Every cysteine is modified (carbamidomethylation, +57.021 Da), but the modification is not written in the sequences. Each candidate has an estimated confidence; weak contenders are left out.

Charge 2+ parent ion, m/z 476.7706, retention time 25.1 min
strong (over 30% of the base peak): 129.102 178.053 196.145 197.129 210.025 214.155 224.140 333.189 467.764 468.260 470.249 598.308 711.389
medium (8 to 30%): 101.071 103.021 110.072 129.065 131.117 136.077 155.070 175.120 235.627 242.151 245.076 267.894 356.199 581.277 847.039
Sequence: QLIQHGTR, probability 0.99
Modifications: none; Formula: C40H69N15O12; Error: +1.7 ppm; Intensity explained: 66%; Bond coverage: 5 of 7; Observed mass: 951.527 Da; Residues the ladder does not order: Q1-L2, G6-T7
Peak annotations: 101.071 a1, 110.072 imm H, 175.120 y1, 214.155 a2, 224.140 b2-H2O, 235.627 y4²⁺, 242.151 b2, 333.189 y3, 356.199 y6²⁺, 467.764 prec-H2O²⁺, 468.260 prec-NH3²⁺, 470.249 y4, 581.277 y5-NH3, 598.308 y5, 711.389 y6

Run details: The sample was digested using trypsin. Acquisition details: instrument Q Exactive, fragmentation HCD.